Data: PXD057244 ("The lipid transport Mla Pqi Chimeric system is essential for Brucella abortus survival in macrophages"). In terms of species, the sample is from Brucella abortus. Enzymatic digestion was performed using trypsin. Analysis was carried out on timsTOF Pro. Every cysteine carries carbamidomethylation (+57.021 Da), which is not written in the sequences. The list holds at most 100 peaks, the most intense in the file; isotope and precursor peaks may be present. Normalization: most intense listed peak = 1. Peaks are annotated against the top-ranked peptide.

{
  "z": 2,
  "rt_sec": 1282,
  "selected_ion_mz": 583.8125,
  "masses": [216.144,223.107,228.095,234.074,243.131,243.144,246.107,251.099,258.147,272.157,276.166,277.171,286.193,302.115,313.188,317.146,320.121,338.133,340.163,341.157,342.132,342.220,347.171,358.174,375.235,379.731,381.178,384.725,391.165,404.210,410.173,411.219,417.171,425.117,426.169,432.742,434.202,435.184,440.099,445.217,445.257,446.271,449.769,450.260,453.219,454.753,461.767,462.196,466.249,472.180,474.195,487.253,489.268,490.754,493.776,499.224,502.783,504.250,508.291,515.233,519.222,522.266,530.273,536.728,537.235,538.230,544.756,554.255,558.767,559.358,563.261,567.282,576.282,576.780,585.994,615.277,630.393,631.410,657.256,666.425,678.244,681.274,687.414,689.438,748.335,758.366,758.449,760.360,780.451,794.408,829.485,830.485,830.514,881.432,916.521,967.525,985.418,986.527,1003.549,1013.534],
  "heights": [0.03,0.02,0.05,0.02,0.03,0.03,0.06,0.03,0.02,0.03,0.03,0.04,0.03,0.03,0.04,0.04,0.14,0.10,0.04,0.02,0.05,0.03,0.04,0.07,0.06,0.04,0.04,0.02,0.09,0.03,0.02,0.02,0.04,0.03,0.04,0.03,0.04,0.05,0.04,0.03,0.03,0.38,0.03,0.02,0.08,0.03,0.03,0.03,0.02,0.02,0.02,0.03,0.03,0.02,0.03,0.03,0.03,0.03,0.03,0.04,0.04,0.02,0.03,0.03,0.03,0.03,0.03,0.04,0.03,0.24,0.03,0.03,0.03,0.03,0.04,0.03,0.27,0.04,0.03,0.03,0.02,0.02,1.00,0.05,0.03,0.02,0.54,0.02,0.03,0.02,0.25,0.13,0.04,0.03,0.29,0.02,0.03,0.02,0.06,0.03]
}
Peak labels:
y2 +TR	276.166
y3 +V	375.235
y4 +A	446.271
y5 +I	559.358
y6 +A	630.393
y7 +G	687.414
y8 +A	758.449
y8²⁺	379.731
y9 +A	829.485
y10 +S	916.521
y11 +S	1003.549
b2 +YS	251.099
b3 +S	338.133
y11-NH3	986.527
b3-H2O	320.121
b4-H2O	391.165
b5-H2O	462.196
b6-H2O	519.222
a2	223.107
int SSA-H2O	228.095
int SSA	246.107
int AGAI	313.188
int SSAA	317.146
y9 13C	830.485
Sequence: YSSAAGAIAVTR (99%)
Formula: C50H83N15O17 | Error: +1.1 ppm | Matched intensity: 62% | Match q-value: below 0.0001 | Source protein: Ribokinase (rbsK, Q57A76) | Organism: Brucella abortus | Order taken from the database: T11-R12